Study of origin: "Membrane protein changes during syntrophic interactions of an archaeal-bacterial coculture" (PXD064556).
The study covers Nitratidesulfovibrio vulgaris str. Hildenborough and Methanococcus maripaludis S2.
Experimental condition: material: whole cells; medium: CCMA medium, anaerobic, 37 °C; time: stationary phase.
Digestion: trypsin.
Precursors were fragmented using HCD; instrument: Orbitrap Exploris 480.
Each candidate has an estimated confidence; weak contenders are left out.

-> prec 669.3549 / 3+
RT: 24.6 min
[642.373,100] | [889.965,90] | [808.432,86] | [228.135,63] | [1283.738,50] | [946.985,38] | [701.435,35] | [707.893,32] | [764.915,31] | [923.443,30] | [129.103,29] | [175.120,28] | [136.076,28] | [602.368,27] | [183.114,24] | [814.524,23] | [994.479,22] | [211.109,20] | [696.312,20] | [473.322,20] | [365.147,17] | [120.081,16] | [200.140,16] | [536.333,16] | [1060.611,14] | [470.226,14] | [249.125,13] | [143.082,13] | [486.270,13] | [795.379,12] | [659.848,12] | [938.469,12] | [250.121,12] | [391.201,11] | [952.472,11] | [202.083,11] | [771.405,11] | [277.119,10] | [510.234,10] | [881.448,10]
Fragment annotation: 175.120 = y1 +R, 473.322 = y4 +GIK, 602.368 = y5 +E, 701.435 = y6 +V, 814.524 = y7 +I, 536.333 = y9++ +EK, 1283.738 = y11 +PD, 642.373 = y11++, 707.893 = y12++ +M, 764.915 = y13++ +N, 808.432 = y14++ +S, 889.965 = y15++ +Y, 946.985 = y16++ +N, 228.135 = b2 +LN, 391.201 = b3 +Y, 881.448 = y15-NH3++, 938.469 = y16-NH3++, 211.109 = b2-NH3, 200.140 = a2, 202.083 = internal SN, 365.147 = internal NYS, 470.226 = internal PDEK, 136.076 = immonium Y
Top candidate: LNYSNMPDEKIVEGIKR
How sure: 0.99
Elemental formula: C87H144N24O28S
Calculated monoisotopic mass: 2005.0303 Da
Explained intensity: 74%
Cleavages seen: 12 of 16
Protein match: Aminotransferase (Subgroup I) (MMP0096, Q6M122)
Residues: 369-385
Observed mass: 2005.043 Da
Order taken from the database: P7-D8, E9-K10, G14-K16